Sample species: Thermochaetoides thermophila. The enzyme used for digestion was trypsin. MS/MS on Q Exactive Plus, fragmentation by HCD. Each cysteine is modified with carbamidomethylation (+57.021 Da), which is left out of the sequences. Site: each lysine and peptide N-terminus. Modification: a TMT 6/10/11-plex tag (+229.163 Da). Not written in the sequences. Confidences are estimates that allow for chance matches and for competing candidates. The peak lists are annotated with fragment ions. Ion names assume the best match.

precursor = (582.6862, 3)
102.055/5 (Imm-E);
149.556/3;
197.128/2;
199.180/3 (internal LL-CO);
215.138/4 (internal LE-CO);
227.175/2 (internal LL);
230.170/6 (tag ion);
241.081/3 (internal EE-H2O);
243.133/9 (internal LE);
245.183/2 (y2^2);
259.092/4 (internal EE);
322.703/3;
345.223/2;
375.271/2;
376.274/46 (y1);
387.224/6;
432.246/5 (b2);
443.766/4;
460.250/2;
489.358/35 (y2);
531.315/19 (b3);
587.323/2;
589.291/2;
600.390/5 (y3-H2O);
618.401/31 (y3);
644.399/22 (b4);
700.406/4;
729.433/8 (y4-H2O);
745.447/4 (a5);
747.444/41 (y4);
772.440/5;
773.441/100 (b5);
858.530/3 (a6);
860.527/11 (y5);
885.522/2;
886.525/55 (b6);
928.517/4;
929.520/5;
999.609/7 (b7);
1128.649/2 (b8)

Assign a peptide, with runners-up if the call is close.
AMVLELLEELK (0.99)

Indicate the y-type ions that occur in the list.
y1, y2, y3, y4 and y5.

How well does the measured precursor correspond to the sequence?
Calculated m/z: 582.6878; error: -2.7 ppm.

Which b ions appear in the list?
b2, b3, b4, b5, b6, b7 and b8.

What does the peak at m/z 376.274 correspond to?
The peak at m/z 376.274 is assigned to y1, which represents the last residue (K), charge 1+.